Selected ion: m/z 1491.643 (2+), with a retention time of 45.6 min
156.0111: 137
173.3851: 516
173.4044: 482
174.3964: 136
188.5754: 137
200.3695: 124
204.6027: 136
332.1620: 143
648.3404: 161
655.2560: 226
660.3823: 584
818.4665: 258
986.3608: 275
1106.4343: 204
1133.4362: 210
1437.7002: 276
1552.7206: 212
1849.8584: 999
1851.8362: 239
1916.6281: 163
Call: SPFYC(+57.02)SDEFPEADFDDLESAPFAVAR (fairly confident)
Elemental formula: C134H184N30O46S
Calculated monoisotopic mass: 2981.2702 Da
Backbone bonds with an ion: 8 of 25
Source protein: DinB superfamily protein (FEAC_18290, A0A0D8FW37)
Location: 85-110
Organism: Ferrimicrobium acidiphilum
Order taken from the database: S1-F3, Y4-C5, S6-E8, P10-A12, F14-E18, S19-A20, P21-R26
Labelled peaks:
660.3823	y(6)
818.4665	y(8)
1437.7002	y(13)
1552.7206	y(14)
1849.8584	y(17)
332.1620	b(3)
655.2560	b(5)
986.3608	b(8)
1133.4362	b(9)

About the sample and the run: The sample comes from Ferrimicrobium acidiphilum DSM 19497. Enzyme used for proteolysis: trypsin. The peptide ions were fragmented by HCD; the mass spectrometer was Orbitrap Fusion.